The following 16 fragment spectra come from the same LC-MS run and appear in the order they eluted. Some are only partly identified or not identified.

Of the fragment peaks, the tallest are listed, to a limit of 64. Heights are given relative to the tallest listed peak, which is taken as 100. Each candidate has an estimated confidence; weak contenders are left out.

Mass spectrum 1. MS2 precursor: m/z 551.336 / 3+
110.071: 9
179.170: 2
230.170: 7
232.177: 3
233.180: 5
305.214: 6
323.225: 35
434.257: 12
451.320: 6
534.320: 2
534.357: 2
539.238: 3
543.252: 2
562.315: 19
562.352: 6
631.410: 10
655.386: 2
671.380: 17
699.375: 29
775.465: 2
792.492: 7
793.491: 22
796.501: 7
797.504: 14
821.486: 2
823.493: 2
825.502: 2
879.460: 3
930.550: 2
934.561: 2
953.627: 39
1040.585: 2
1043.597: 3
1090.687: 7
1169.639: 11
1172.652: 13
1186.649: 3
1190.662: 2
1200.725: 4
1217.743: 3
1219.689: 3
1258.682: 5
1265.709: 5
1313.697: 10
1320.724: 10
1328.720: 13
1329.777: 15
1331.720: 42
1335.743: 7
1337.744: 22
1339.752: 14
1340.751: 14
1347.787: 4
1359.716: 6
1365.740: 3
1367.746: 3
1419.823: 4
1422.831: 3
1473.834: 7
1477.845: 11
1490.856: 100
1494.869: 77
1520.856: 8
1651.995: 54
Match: unidentified
Neutral mass: 1650.986 Da

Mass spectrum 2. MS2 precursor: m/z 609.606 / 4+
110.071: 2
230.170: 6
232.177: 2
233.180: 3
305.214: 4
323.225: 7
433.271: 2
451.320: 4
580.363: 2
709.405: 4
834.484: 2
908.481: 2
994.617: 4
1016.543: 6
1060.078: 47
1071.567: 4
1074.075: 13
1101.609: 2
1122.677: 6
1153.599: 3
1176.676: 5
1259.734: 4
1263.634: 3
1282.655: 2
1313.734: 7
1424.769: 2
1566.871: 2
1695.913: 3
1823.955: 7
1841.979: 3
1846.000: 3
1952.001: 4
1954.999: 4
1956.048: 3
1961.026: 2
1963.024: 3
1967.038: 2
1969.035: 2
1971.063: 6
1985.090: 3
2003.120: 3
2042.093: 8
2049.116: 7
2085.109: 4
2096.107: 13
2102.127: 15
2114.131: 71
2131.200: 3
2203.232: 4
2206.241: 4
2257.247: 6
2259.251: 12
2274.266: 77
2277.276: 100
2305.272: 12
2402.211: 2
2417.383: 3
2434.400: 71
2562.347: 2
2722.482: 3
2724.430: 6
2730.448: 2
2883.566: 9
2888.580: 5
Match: unknown
Neutral mass: 2434.395 Da

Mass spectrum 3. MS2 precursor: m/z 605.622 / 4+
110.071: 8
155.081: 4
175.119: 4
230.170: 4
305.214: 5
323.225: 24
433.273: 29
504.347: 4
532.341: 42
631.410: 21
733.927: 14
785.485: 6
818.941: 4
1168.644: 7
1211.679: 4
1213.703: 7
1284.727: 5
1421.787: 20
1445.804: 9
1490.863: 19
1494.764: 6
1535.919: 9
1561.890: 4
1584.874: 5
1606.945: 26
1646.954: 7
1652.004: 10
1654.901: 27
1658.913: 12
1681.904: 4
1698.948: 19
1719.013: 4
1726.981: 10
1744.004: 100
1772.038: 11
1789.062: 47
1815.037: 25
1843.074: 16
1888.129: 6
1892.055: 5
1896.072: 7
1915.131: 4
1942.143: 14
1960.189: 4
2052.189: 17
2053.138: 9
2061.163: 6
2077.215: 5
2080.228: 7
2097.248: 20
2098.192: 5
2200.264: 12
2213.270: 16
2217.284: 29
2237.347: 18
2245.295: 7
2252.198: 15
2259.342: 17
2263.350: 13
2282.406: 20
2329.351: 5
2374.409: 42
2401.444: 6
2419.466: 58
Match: none found
Neutral mass: 2418.459 Da

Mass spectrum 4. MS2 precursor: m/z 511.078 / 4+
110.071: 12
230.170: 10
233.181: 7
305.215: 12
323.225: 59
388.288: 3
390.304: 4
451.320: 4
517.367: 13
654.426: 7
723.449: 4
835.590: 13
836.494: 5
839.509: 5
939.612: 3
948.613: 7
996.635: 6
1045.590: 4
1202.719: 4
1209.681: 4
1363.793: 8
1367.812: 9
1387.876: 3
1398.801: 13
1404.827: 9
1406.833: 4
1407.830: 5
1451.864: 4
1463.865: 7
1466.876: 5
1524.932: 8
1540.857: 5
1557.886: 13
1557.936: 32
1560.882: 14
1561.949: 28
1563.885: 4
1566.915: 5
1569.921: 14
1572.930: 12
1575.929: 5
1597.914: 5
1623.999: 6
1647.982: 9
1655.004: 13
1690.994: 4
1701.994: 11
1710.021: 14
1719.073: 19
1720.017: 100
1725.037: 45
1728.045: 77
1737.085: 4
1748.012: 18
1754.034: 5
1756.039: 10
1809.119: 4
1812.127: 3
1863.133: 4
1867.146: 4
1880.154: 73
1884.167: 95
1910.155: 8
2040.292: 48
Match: no confident match
Neutral mass: 2040.283 Da

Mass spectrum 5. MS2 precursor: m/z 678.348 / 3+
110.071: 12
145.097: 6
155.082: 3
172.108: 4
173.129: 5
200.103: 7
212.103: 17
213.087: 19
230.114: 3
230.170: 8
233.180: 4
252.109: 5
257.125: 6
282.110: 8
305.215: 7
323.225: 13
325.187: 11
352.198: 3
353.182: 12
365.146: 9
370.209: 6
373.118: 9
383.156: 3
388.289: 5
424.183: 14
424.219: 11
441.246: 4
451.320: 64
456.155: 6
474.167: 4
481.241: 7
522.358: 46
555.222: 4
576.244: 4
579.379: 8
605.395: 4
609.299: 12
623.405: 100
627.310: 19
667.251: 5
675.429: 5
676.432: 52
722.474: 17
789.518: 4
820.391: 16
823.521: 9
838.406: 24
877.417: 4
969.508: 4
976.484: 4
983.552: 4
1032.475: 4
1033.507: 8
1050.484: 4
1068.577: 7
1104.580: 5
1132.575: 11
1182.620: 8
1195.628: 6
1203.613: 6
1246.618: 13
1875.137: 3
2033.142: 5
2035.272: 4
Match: none found
Neutral mass: 2032.022 Da

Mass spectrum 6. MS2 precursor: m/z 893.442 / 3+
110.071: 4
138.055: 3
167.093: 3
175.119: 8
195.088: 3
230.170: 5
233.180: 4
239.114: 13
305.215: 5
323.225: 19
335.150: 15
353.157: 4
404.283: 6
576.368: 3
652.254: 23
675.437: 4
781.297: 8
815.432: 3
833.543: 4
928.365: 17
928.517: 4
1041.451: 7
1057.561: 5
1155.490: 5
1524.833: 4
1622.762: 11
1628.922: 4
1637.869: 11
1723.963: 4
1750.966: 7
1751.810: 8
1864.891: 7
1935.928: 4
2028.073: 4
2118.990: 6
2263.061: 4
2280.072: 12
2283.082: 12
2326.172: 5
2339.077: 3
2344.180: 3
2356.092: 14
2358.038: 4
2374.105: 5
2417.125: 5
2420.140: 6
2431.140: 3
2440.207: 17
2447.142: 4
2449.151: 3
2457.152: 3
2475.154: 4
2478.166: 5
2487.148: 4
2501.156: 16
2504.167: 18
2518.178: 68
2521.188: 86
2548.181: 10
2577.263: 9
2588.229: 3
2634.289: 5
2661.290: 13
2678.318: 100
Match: no peptide assigned
Neutral mass: 2677.304 Da

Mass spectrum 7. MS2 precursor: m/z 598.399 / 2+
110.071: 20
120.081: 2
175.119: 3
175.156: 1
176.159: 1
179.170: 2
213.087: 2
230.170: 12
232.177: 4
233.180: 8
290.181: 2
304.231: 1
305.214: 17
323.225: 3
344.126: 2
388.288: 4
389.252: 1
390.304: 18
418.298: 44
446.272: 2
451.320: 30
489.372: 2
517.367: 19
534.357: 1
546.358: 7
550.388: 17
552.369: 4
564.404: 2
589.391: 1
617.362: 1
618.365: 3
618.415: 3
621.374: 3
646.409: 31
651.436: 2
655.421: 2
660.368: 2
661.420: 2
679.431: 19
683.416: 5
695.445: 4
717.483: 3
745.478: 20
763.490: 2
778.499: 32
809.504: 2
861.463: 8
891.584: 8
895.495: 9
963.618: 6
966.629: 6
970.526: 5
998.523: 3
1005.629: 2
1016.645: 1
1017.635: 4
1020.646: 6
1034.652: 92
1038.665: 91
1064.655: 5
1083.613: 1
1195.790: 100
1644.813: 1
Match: none found
Neutral mass: 1194.783 Da

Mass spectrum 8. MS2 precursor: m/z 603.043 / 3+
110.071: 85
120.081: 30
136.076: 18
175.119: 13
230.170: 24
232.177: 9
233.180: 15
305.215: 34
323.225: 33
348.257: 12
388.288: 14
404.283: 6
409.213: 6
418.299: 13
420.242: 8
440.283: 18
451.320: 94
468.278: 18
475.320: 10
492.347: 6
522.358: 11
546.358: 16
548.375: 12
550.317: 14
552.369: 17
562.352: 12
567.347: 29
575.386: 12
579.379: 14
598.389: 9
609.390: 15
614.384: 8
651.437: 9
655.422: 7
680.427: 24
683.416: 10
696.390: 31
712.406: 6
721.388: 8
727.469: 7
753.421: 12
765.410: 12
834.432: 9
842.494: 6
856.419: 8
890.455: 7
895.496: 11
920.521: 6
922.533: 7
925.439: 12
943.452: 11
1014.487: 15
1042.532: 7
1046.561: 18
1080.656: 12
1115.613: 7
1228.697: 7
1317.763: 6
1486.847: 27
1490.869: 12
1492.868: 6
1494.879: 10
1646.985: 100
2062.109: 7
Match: no reliable match
Neutral mass: 1806.107 Da

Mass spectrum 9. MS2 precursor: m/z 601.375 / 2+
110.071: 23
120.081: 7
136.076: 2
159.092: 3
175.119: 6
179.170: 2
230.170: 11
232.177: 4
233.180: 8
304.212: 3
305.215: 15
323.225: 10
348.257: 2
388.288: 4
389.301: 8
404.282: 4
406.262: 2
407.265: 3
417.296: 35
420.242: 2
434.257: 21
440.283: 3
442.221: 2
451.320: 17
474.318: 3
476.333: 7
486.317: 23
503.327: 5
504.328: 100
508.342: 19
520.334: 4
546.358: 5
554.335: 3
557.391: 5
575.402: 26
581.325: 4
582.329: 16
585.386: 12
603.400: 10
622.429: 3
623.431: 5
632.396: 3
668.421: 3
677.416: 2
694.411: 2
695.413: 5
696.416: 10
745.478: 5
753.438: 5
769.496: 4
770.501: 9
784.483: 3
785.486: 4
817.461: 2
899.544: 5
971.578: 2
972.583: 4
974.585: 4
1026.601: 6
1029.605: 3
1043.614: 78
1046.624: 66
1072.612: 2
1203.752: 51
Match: none found
Neutral mass: 1200.735 Da

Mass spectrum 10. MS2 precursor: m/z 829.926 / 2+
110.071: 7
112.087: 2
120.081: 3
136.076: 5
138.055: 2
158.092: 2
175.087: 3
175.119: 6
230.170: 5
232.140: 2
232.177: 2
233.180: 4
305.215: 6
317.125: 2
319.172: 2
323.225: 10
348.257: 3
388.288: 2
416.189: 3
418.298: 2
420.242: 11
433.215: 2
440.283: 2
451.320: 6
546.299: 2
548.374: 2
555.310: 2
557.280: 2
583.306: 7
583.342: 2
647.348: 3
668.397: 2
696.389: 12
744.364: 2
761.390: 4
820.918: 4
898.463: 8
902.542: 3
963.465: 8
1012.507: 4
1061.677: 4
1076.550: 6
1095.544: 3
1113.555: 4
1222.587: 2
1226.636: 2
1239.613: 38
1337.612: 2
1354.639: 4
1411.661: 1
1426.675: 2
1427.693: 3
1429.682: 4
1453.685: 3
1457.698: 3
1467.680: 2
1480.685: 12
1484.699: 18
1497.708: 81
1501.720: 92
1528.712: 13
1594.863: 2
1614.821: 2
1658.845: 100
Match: not identified
Neutral mass: 1657.837 Da

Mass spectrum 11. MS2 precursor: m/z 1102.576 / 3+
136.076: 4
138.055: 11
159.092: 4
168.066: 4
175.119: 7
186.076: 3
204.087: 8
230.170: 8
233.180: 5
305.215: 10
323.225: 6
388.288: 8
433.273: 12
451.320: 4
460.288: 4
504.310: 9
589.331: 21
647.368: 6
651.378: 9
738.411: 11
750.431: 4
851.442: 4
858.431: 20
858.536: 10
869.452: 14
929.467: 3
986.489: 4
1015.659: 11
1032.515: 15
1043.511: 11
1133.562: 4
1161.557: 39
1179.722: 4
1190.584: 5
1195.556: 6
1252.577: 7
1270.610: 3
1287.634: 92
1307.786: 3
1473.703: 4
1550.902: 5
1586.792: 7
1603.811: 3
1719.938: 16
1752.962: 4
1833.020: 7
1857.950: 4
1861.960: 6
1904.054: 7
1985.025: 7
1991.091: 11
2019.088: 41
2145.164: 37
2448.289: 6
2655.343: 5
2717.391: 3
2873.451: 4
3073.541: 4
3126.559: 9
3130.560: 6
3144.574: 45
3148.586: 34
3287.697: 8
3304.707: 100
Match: [TMTpro]-QAFSMYEPGSALK[TMTpro]PFGGAPGDELATR
Confidence: 99%
Molecular formula: C136[13C]14H231N33[15N]4O44S
Monoisotopic mass: 3304.7047 Da
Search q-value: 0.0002
Neutral mass: 3304.706 Da
Explained peaks:
175.119	y1
460.288	y4
589.331	y5
858.431	y8
929.467	y9
986.489	y10
1043.511	y11
1190.584	y12
1287.634	y13
1719.938	y14
1833.020	y15
1904.054	y16
1991.091	y17
2145.164	y19
2655.343	y23
2873.451	y25
433.273	b1
504.310	b2
651.378	b3
738.411	b4
869.452	b5
1032.515	b6
1161.557	b7
1473.703	b11
1586.792	b12
2019.088	b13
2448.289	b18
2717.391	b21
1270.610	y13-NH3
851.442	b5-H2O
1133.562	a7
858.536	int(PGSALK[TMTpro])
136.076	imm Y
305.215	cleaved tag

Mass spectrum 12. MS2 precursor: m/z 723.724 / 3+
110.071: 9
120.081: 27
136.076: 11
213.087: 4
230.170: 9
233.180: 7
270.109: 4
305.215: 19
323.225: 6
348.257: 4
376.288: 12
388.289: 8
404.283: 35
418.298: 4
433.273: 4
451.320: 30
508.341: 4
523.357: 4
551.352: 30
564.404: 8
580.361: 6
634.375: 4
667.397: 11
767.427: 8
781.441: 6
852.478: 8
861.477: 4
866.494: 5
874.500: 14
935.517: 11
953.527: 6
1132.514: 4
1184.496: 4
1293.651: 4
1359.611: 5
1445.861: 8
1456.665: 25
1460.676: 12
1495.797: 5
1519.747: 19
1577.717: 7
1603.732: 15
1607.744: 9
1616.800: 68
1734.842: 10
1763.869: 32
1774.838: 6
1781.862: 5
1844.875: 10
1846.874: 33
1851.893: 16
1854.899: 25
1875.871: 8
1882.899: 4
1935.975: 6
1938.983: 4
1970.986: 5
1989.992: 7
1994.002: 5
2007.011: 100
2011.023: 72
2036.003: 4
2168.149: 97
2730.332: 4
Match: none found
Neutral mass: 2168.150 Da

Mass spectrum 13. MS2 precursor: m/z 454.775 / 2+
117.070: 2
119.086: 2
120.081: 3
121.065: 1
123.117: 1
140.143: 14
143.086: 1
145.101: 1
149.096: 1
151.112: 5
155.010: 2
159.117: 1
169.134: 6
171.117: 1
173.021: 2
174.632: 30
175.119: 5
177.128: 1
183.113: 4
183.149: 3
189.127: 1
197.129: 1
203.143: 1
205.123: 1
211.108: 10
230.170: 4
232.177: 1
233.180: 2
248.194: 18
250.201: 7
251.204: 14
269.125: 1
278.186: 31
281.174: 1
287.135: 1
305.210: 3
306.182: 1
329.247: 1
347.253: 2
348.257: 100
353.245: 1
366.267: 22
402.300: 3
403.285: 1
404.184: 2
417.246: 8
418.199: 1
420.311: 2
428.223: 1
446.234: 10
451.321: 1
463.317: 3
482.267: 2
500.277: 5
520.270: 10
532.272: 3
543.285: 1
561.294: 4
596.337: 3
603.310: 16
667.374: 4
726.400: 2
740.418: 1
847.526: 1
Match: no peptide assigned
Neutral mass: 907.535 Da

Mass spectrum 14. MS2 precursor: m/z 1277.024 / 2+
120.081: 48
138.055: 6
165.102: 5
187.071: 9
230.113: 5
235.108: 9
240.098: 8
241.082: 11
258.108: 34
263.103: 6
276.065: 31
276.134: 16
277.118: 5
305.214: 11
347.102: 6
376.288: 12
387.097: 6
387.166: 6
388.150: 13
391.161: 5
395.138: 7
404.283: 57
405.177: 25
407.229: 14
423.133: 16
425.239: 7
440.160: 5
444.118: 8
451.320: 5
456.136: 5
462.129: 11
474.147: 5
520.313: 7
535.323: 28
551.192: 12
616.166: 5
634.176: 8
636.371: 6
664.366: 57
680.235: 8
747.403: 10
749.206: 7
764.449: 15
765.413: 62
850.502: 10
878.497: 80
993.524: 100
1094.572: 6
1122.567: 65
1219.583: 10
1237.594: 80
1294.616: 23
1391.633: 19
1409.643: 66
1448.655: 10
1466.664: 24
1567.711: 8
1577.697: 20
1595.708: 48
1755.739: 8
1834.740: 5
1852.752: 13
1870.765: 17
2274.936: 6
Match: no confident match
Neutral mass: 2552.033 Da

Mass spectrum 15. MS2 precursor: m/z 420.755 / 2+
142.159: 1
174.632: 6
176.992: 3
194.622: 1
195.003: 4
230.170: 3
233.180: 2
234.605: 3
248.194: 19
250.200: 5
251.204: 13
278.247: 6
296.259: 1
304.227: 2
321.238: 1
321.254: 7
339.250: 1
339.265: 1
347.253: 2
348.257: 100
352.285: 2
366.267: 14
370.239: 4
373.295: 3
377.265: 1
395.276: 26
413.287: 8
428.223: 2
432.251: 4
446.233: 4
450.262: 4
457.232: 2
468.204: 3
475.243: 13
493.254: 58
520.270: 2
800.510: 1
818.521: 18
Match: no peptide assigned
Neutral mass: 839.495 Da

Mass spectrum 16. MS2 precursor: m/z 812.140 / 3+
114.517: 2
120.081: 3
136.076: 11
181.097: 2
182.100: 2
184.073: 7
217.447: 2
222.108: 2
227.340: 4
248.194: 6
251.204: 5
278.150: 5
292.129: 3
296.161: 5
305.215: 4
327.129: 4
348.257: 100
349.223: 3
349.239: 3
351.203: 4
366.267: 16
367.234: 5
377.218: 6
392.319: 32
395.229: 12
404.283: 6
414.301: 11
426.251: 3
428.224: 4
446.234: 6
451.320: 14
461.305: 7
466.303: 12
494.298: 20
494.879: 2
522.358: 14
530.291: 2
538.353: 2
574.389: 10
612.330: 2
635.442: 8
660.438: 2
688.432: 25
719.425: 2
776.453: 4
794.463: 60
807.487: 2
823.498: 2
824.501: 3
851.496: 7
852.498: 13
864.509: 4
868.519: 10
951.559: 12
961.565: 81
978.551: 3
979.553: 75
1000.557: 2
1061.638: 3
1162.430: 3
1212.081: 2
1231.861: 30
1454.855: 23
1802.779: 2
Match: no confident match
Neutral mass: 2433.398 Da

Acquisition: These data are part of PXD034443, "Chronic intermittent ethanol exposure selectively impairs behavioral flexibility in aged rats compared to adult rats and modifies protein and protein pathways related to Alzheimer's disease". Sample organism: Rattus norvegicus. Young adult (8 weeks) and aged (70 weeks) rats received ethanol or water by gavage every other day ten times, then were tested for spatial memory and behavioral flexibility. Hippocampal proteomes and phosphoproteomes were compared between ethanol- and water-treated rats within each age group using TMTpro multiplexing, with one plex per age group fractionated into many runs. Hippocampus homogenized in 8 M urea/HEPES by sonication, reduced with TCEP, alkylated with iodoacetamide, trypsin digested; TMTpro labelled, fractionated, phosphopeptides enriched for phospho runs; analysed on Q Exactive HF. Sample details: material: hippocampus; time: aged (70 weeks old at start); tmt mix: ethanol gavage and water gavage rats; fraction: 9. The sample was digested using trypsin. The measurements were made on Q Exactive HF.